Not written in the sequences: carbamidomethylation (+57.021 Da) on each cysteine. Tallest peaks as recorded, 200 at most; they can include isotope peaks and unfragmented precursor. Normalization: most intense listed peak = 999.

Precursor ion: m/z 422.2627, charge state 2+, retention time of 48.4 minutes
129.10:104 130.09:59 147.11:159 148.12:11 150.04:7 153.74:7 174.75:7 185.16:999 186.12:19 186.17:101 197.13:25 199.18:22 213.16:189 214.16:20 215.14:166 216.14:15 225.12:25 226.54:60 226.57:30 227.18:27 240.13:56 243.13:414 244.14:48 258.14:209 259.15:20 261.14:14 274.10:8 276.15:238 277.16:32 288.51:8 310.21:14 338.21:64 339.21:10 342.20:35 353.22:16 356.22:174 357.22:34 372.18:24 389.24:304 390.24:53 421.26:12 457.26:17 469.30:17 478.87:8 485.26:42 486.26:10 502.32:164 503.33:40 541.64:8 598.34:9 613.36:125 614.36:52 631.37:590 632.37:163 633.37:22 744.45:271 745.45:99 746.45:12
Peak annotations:
m/z 147.11: y1 +K
m/z 276.15: y2 +E
m/z 389.24: y3 +L
m/z 502.32: y4 +I
m/z 631.37: y5 +E
m/z 744.45: y6 +I
m/z 213.16: b2 +VI
m/z 342.20: b3 +E
m/z 129.10: y1-H2O
m/z 130.09: y1-NH3
m/z 258.14: y2-H2O
m/z 613.36: y5-H2O
m/z 185.16: a2
m/z 199.18: internal-IL-CO
m/z 215.14: internal-IE-CO
m/z 225.12: internal-IE-H2O
m/z 227.18: internal-IL
m/z 243.13: internal-IE
m/z 338.21: internal-IEI-H2O
m/z 356.22: internal-IEI
m/z 469.30: internal-IEIL
m/z 148.12: y1 isotope
m/z 186.17: a2 isotope
m/z 214.16: b2 isotope
m/z 216.14: internal-IE-CO isotope
m/z 244.14: internal-IE isotope
m/z 259.15: y2-H2O isotope
m/z 277.16: y2 isotope
m/z 339.21: internal-IEI-H2O isotope
m/z 357.22: internal-IEI isotope
m/z 390.24: y3 isotope
m/z 503.33: y4 isotope
m/z 614.36: y5-H2O isotope
m/z 632.37: y5 isotope
m/z 633.37: y5 2nd isotope
m/z 745.45: y6 isotope
m/z 746.45: y6 2nd isotope
Call: VIEILEK
Confidence in the match: 0.50
Also possible: VIELIEK (prob. 0.50)

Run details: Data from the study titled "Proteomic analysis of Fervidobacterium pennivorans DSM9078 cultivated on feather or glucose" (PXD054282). Sample origin: Fervidobacterium pennivorans DSM 9078. Protease: trypsin. The instrument was Orbitrap Exploris 480.